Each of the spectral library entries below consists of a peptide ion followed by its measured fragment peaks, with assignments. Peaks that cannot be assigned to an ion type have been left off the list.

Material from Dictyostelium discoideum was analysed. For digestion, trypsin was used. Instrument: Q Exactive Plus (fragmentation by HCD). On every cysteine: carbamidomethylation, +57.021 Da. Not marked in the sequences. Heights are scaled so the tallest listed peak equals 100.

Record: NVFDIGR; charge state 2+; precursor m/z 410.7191
{607.320, 100} [y(5)+]
{186.124, 92} [a(2)+]
{345.225, 47} [y(3)+]
{214.119, 25} [b(2)+]
{460.252, 23} [y(4)+]
{175.119, 14} [y(1)+]
{232.141, 8} [y(2)+]
{215.115, 6} [y(2)-NH3+]
{158.093, 6} [y(1)-NH3+]
{263.103, 4} [internal FD]
{361.188, 4} [b(3)+]
{402.209, 4} [precursor-NH3++]
{328.198, 3} [y(3)-NH3+]
{590.295, 3} [y(5)-NH3+]
{401.715, 1} [precursor-H2O++]
{353.699, 1} [y(6)++]
{589.310, 1} [y(5)-H2O+]
{706.395, 1} [y(6)+]
ID confidence: secure

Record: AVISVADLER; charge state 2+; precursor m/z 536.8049
{789.411, 100} [y(7)+]
{143.118, 63} [a(2)+]
{902.495, 63} [y(8)+]
{603.310, 63} [y(5)+]
{171.113, 62} [b(2)+]
{702.378, 39} [y(6)+]
{175.119, 36} [y(1)+]
{417.246, 34} [y(3)+]
{451.750, 28} [y(8)++]
{201.124, 25} [internal IS]
{173.129, 17} [internal IS-CO]
{532.275, 16} [y(4)+]
{284.195, 15} [b(3)+]
{183.113, 15} [internal IS-H2O]
{353.220, 14} [b(4)-H2O+]
{371.230, 13} [b(4)+]
{452.288, 10} [b(5)-H2O+]
{243.134, 10} [internal LE]
{229.118, 8} [internal DL]
{215.139, 8} [internal LE-CO]
{304.162, 7} [y(2)+]
ID confidence: secure

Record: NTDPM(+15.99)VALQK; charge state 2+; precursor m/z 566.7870
{216.098, 100} [b(2)+]
{802.448, 87} [y(7)+]
{917.474, 51} [y(8)+]
{557.782, 47} [precursor-H2O++]
{401.728, 46} [y(7)++]
{188.103, 37} [a(2)+]
{199.072, 35} [b(2)-NH3+]
{738.451, 32} [y(7)-CH4SO+]
{129.103, 27} [y(1)-H2O+]
{245.095, 24} [internal PM(+15.99)]
{198.087, 21} [b(2)-H2O+]
{459.296, 20} [y(4)+]
{147.113, 19} [y(1)+]
{331.124, 18} [b(3)+]
{388.258, 14} [y(3)+]
{313.114, 13} [b(3)-H2O+]
{258.145, 13} [y(2)-NH3+]
{459.242, 12} [y(8)++]
{415.203, 12} [internal PM(+15.99)VA]
{157.133, 12} [internal AL-CO]
{344.165, 11} [internal PM(+15.99)V]
{558.362, 10} [y(5)+]
{130.086, 10} [y(1)-NH3+]
{257.160, 10} [y(2)-H2O+]
{275.171, 9} [y(2)+]
{853.481, 8} [y(8)-CH4SO+]
{314.099, 8} [b(3)-NH3+]
{185.128, 5} [internal AL]
{369.730, 4} [y(7)-CH4SO++]
{528.287, 4} [internal PM(+15.99)VAL]
{217.082, 3} [internal TD]
{189.086, 3} [internal TD-CO]
ID confidence: secure